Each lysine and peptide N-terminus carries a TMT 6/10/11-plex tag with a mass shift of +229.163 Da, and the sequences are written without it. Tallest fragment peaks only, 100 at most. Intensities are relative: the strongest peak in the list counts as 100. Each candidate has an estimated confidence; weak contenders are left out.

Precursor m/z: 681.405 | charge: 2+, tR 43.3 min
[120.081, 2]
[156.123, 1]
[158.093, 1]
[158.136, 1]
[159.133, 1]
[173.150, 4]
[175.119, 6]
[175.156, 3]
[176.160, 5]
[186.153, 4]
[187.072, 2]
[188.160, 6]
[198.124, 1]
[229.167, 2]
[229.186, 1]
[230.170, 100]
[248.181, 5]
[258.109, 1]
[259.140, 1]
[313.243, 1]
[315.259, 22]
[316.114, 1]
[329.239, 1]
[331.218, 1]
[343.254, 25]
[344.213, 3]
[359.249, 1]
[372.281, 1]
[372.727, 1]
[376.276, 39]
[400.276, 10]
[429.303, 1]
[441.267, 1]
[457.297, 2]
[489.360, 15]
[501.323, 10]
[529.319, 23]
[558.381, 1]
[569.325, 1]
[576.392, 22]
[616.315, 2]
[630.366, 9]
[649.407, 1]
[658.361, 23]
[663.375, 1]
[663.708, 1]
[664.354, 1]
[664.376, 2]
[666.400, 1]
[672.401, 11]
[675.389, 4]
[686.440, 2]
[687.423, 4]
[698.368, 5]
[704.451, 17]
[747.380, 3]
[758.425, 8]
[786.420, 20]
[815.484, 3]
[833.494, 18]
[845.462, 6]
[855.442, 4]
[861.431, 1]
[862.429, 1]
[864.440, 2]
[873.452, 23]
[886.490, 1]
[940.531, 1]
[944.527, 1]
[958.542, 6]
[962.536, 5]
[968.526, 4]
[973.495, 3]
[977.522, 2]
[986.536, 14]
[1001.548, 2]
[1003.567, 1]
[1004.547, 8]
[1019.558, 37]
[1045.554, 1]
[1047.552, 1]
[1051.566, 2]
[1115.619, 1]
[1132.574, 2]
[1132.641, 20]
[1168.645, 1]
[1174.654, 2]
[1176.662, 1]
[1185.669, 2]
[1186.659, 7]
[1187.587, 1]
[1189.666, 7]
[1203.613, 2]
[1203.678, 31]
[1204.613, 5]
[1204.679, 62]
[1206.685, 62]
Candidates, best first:
1. LGEEQSLK 0.99
Matched intensity: 62% | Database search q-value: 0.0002 | Protein match: General vesicular transport factor p115 (p115, Q9W3N6) | Organism: Drosophila melanogaster | Measured neutral mass: 1360.795 Da | Stretches of unproven order: none
Interpreted peaks: 187.072 [internal GE], 230.170 [tag ion], 258.109 [internal EQ], 315.259 [a1], 316.114 [internal GEE], 343.254 [b1], 344.213 [y4-NH3++], 359.249 [y1-NH3], 372.281 [a2], 376.276 [y1], 400.276 [b2], 489.360 [y2], 501.323 [a3], 529.319 [b3], 558.381 [y3-H2O], 576.392 [y3], 630.366 [a4], 658.361 [b4], 672.401 [precursor-H2O++], 686.440 [y4-H2O], 687.423 [y4-NH3], 704.451 [y4], 758.425 [a5], 786.420 [b5], 815.484 [y5-H2O], 833.494 [y5], 845.462 [a6], 855.442 [b6-H2O], 873.452 [b6], 944.527 [y6-H2O], 958.542 [a7], 962.536 [y6], 968.526 [b7-H2O], 986.536 [b7], 1001.548 [y7-H2O], 1019.558 [y7]

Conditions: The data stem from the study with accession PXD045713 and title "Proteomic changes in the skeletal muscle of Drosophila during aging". This one is from Drosophila melanogaster. Sample conditions: run type: fraction series; strain: w1118; material: thorax (skeletal muscle), male; mixed conditions: age 1 week and 8 weeks; fraction: 14. Proteolysis was carried out with trypsin. MS instrument: Orbitrap Fusion | fragmentation: HCD.